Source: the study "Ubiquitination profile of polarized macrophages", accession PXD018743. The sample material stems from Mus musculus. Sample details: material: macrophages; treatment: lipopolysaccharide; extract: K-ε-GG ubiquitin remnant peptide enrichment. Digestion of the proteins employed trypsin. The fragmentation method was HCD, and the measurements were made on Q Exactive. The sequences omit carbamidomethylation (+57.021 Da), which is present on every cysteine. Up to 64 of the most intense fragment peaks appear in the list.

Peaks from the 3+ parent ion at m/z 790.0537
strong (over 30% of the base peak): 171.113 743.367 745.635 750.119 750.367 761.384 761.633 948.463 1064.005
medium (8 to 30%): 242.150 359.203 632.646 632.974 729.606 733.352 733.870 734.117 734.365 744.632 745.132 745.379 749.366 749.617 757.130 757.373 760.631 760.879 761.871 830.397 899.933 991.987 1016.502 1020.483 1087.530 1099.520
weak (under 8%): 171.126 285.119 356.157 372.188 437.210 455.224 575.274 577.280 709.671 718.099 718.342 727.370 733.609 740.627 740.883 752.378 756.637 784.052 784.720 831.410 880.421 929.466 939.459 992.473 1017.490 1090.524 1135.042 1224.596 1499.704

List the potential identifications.
VAASGSPGK(gg)SSTHASVSPASEPSR [confident]

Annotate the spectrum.
b2 171.113 | b3 242.150 | y3 359.203 | y7^2 372.188 | b6-H2O 455.224 | y5 575.274 | y21^3 709.671 | y22^3 733.352 | y7 743.367 | b16-H2O^2 760.879 | b16-H2O^2 iso1 761.384 | p-H2O^3 784.052 | y8 830.397 | y17^2 899.933 | y9 929.466 | b10-NH3 939.459 | y18^2 948.463 | y19^2 991.987 | y10 1016.502 | y20^2 1020.483 | y21^2 1064.005 | y11 1087.530 | y22-H2O^2 1090.524 | y22^2 1099.520 | y23^2 1135.042 | y12 1224.596 | y15 1499.704